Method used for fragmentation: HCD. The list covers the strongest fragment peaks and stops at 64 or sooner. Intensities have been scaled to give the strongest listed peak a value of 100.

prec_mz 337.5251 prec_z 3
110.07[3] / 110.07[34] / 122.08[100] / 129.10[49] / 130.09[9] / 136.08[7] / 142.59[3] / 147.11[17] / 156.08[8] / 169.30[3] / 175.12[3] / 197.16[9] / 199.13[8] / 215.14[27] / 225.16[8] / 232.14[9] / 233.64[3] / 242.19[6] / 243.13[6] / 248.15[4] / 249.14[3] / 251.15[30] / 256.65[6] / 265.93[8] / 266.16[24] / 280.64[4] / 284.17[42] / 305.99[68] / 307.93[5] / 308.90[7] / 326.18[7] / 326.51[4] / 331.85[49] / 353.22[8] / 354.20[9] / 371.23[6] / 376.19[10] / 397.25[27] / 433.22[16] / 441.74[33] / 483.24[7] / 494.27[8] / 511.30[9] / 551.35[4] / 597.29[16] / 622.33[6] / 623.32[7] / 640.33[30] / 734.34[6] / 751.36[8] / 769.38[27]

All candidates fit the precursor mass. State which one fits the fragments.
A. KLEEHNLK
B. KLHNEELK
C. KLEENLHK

(C)

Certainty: very strong, 99%
Labelled peaks:
110.07	imm. H
129.10	y1-H2O
130.09	y1-NH3
142.59	y2++
147.11	y1
199.13	y3++
215.14	LE-CO internal
225.16	b2-NH3
242.19	b2
243.13	LE internal
251.15	LH internal
266.16	y2-H2O
284.17	y2
331.85	p-NH3+++
353.22	b3-H2O
354.20	b3-NH3
371.23	b3
376.19	y6-H2O++
397.25	y3
433.22	y7-NH3++
441.74	y7++
483.24	b4-NH3
494.27	y4-NH3
511.30	y4
597.29	b5-NH3
622.33	y5-H2O
623.32	y5-NH3
640.33	y5
769.38	y6